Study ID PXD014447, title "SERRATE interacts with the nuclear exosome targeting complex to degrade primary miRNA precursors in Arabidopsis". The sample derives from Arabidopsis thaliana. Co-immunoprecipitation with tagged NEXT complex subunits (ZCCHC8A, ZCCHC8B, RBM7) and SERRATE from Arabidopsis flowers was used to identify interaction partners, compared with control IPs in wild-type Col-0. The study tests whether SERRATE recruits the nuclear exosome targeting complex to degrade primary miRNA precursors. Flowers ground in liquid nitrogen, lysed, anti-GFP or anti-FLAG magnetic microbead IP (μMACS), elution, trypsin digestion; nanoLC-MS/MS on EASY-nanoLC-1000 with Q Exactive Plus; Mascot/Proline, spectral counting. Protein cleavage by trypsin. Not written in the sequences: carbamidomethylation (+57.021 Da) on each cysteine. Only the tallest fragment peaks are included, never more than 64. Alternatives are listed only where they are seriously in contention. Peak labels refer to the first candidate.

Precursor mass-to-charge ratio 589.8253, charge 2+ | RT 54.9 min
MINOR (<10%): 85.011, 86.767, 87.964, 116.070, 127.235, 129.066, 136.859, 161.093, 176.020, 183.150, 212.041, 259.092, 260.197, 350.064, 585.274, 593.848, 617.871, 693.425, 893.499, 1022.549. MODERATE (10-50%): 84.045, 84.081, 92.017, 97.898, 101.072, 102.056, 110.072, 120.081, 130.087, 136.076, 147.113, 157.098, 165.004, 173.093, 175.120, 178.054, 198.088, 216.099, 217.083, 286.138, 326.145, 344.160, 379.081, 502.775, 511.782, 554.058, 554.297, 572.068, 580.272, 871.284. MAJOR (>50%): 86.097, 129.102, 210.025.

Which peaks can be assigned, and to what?
147.11: y1 +K
260.20: y2 +L
693.43: y6
893.50: y8 +EA
1022.55: y9 +E
511.78: y9^2+
157.10: b2 +GV
286.14: b3 +E
130.09: y1-NH3
502.78: y9-H2O^2+
129.10: a2
84.05: E-H2O immonium
84.08: K-NH3 immonium
86.10: L/I immonium
102.06: E immonium
136.08: Y immonium

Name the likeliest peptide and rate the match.
GVEEAKYAALK - confident

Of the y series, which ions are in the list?
y1, y2, y6, y8 and y9.